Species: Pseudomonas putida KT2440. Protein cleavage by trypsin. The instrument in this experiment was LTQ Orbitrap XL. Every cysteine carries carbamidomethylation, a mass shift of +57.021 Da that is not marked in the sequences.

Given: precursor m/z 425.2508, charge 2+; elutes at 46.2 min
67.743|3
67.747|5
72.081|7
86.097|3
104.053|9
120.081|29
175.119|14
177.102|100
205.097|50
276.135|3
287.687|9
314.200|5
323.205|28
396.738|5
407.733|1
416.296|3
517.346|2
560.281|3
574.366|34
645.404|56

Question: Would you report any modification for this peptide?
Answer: Nope.

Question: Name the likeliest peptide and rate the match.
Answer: GFAGTIKR, high, 99%

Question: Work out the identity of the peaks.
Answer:
y1 175.119
y3 416.296
y4 517.346
y5 574.366
y5++ 287.687
y6 645.404
y6++ 323.205
y7++ 396.738
b2 205.097
b3 276.135
y6-H2O++ 314.200
a2 177.102
L/I immonium 86.097
F immonium 120.081